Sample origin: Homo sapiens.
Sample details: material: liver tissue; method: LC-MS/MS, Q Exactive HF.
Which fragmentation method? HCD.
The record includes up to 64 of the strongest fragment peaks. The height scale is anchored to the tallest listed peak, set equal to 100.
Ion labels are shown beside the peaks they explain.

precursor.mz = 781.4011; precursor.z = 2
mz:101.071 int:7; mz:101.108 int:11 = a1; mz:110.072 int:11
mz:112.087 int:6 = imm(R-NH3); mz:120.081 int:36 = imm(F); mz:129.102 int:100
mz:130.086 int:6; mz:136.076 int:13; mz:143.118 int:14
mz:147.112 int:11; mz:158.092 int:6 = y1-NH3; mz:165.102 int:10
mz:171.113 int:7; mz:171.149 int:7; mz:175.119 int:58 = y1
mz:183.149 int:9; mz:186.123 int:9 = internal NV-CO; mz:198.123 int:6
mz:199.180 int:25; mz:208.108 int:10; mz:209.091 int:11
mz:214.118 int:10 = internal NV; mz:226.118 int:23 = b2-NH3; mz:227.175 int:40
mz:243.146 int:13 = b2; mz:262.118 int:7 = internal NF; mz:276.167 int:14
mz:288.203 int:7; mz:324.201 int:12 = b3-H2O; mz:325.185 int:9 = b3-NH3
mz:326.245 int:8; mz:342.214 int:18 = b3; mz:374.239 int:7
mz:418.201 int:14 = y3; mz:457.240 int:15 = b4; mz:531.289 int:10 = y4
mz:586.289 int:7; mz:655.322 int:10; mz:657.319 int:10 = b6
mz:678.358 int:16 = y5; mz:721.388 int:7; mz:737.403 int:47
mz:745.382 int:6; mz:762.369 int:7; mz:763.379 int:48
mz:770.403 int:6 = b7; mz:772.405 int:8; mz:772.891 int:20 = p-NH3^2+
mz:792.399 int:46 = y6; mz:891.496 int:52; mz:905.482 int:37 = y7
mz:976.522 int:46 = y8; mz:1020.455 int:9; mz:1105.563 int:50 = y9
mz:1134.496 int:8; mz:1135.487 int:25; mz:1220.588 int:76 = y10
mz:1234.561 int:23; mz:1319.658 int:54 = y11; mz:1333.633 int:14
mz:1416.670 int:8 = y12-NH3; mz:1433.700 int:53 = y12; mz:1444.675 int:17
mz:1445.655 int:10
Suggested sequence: KNVDEAINFINER
Conf.: very strong, 99%
PTMs: none | Calculated mass: 1560.7896 Da | Bonds covered: 11 of 12 | Protein: Aldehyde dehydrogenase family 3 member A2 (ALDH3A2, P51648) | Location: 343-355 | Protein's organism: Homo sapiens | Measured neutral mass: 1560.788 Da | Order not fixed by the main ion series: N11-E12